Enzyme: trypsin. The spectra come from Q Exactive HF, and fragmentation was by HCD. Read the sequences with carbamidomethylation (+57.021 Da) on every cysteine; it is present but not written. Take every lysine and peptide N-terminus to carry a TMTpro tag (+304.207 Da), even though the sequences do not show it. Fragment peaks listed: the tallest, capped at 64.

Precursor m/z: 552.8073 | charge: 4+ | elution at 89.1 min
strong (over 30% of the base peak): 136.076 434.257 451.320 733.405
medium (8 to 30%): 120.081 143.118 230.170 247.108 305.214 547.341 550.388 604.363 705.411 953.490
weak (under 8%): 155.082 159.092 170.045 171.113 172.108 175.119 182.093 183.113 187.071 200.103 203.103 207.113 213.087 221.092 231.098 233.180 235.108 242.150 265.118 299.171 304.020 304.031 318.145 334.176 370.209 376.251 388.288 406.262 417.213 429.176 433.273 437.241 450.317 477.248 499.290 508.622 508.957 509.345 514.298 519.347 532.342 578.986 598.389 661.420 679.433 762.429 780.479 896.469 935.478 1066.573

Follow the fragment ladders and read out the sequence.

The precursor m/z of 552.8073 at charge 4+ translates to a neutral mass of 2207.200 Da.

Reading the y ions from the C-terminus, with water plus a proton (19.018) as the start:
y1 451.320: +432.302 = K(+304.21)
y2 550.388: +99.068 = V
y3 679.433: +129.045 = E
y4 780.479: +101.046 = T
Taking the last y ion from MH+ leaves 1427.73 = an unresolved gap

From the N-terminus, the b series, with one proton (1.007) as its origin:
b1 434.257: +433.250 = E with the terminal +304.21
b2 547.341: +113.084 = L/I
b3 604.363: +57.022 = G
b4 733.405: +129.042 = E
b5 896.469: +163.064 = Y
b6 953.490: +57.021 = G
b7 1066.573: +113.083 = L/I

From b 1066.573, y 780.479 and the neutral mass: 362.16 = an unresolved gap

That gives ELGEYGL[362.16]TEVK; these steps do not settle the rest. L = Leu or Ile.

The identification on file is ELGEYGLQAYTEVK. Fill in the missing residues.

Gap 362.16 -> QAY (362.159)
Total: 2207.197 Da calculated, 2207.200 Da from the precursor.

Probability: 99%
Peak labels: 451.320: y1, 550.388: y2, 679.433: y3, 780.479: y4, 434.257: b1, 547.341: b2, 604.363: b3, 733.405: b4, 896.469: b5, 953.490: b6, 1066.573: b7, 661.420: y3-H2O, 935.478: b6-H2O, 406.262: a1, 519.347: a2, 705.411: a4, 143.118: int LG-CO, 171.113: int LG, 172.108: int QA-CO, 187.071: int GE, 200.103: int QA, 203.103: int TE-CO, 207.113: int AY-CO, 213.087: int TE-H2O, 221.092: int YG, 231.098: int TE, 235.108: int AY, 242.150: int LQ, 247.108: int YT-H2O, 265.118: int YT, 299.171: int GLQ, 334.176: int YGL, 370.209: int GLQA, 136.076: imm. Y, 305.214: whole tag